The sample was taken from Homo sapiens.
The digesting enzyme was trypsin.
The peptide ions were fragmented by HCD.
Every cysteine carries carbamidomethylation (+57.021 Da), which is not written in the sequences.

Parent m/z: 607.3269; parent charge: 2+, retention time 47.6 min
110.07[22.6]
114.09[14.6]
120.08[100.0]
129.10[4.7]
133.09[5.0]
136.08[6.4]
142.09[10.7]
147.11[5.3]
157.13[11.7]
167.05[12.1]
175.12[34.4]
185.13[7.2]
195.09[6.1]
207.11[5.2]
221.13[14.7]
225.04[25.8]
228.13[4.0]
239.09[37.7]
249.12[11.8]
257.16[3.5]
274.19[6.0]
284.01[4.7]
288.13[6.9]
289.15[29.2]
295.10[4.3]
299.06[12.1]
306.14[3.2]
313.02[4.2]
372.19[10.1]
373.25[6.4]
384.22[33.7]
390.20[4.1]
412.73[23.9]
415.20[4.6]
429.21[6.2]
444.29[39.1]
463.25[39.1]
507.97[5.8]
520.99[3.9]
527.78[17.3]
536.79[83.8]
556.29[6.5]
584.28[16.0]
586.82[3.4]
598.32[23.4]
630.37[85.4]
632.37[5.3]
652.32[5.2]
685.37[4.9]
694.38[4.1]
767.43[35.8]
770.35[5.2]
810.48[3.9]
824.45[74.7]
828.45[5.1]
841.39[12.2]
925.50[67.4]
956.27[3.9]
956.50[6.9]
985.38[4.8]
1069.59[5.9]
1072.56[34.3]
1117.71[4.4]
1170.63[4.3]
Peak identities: y1 175.12 | y2 274.19 | y3 373.25 | y4 444.29 | y5 630.37 | y6 767.43 | y6²⁺ 384.22 | y7 824.45 | y7²⁺ 412.73 | y8 925.50 | y8²⁺ 463.25 | y9 1072.56 | y9²⁺ 536.79 | b1 142.09 | b2 289.15 | b3 390.20 | b5 584.28 | b6 770.35 | b7 841.39 | y2-NH3 257.16 | y9-H2O²⁺ 527.78 | b3-H2O 372.19 | b4-H2O 429.21 | a1 114.09 | a5 556.29 | parent-H2O²⁺ 598.32 | internal-GH 195.09 | internal-FT-CO 221.13 | internal-FT 249.12 | internal-FTG-H2O 288.13 | internal-FTG 306.14 | immonium H 110.07 | immonium F 120.08
First choice: (+42.01)-VFTGHWAVVR (confident)
Elemental formula: C58H84N16O13
Calculated mass: 1212.6404 Da
Precursor error: -0.9 ppm
Matched intensity: 80%
From protein: Endonuclease/exonuclease/phosphatase family domain-containing protein 1 (EEPD1, Q7L9B9)
Protein's organism: Homo sapiens